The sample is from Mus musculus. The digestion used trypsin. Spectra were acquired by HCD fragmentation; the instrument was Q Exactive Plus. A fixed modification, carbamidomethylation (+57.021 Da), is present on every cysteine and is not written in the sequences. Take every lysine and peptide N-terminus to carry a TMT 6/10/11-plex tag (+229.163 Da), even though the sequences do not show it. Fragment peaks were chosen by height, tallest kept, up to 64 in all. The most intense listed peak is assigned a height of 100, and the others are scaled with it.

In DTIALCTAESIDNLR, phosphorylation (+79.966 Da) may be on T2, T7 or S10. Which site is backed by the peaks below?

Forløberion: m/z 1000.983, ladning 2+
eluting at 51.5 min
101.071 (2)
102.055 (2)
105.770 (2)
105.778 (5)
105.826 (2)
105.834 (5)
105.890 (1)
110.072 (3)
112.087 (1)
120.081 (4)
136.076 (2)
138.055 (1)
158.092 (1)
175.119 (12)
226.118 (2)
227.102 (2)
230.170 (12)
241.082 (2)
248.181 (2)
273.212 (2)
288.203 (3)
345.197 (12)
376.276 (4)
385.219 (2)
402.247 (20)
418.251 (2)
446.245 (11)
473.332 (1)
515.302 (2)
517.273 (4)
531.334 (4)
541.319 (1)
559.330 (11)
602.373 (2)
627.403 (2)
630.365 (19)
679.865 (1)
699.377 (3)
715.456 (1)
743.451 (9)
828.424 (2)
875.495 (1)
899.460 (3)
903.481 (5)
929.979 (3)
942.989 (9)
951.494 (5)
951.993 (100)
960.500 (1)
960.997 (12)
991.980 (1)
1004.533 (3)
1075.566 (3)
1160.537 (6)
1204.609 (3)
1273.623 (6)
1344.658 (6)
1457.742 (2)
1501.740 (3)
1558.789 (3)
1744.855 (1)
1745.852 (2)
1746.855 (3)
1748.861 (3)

The answer is S10, corresponding to DTIALCTAES(ph)IDNLR. Take b7 at 1004.533, b8 at 1075.566 and b9 at 1204.609: this evidence fits S10 and not T7. Judged by b2 at 446.245, b3 at 559.330 and b5 at 743.451, the fit is to S10 and not to T2.

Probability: 98%
Identified fragments: y1 (175.12); y2 (288.20); y3 (402.25); y4 (517.27); b1 (345.20); b2 (446.25); b3 (559.33); b4 (630.37); b5 (743.45); b6 (903.48); b7 (1004.53); b8 (1075.57); b9 (1204.61); y1-NH3 (158.09); y3-NH3 (385.22); y6-H3PO4 (699.38); y7-H3PO4 (828.42); y8-H3PO4 (899.46); y10-H3PO4 (1160.54); y12-H3PO4 (1344.66); y13-H3PO4 (1457.74); y14-H3PO4 (1558.79); b3-H2O (541.32); b10-H3PO4 (1273.62); b12-H3PO4 (1501.74); a2 (418.25); a3 (531.33); a4 (602.37); a5 (715.46); precursor-H3PO4++ (951.99); precursor-H2O++ (991.98); imm E (102.06); imm R-NH3 (112.09); intact tag (230.17)